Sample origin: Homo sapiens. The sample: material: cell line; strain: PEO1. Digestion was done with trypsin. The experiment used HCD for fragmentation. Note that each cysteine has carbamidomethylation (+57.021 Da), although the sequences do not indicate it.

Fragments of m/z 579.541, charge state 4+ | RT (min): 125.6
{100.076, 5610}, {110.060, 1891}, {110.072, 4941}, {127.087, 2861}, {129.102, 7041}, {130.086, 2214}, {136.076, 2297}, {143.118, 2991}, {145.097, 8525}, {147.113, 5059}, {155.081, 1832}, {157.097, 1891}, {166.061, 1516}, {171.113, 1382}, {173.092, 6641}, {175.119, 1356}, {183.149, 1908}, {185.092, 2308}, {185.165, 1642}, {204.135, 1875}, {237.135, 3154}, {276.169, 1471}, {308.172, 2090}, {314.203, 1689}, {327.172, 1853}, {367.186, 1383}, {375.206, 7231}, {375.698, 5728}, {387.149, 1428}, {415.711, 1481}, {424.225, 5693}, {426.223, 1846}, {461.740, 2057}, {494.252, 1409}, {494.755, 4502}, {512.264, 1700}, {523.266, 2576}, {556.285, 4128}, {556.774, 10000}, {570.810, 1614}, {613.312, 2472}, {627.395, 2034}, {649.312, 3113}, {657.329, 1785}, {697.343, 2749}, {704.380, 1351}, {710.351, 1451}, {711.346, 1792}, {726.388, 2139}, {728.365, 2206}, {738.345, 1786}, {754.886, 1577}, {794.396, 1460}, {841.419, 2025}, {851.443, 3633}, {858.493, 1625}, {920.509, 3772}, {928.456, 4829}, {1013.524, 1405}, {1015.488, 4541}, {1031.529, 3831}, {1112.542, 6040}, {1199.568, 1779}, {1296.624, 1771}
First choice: ATGNDLRPPPPSPSSDLTHPMK
Conf.: high, 99%
Bond coverage: 13 of 21
Protein match: Ubiquitin carboxyl-terminal hydrolase 36 (USP36, Q9P275)
Protein positions: 702-723
Order not shown by the fragments: A1-T2, G3-R7, D16-L17, P20-M21
Peak identities: y10²⁺ = 556.774 | a2 = 145.097 | y3 = 375.206 | y1-H2O = 129.102 | b2 = 173.092 | y10 = 1112.542 | y1 = 147.113 | immonium H = 110.072 | y8 = 928.456 | y9 = 1015.488 | y13²⁺ = 697.343 | y5 = 613.312 | internal-PS = 185.092 | y1-NH3 = 130.086 | b7 = 728.365 | b9²⁺ = 461.740 | y7 = 841.419 | internal-PS-CO = 157.097 | b2-H2O = 155.081 | b7-NH3 = 711.346 | y11 = 1199.568 | y12 = 1296.624 | y4 = 512.264 | y15²⁺ = 794.396 | internal-PSSD = 387.149 | y4-H2O = 494.252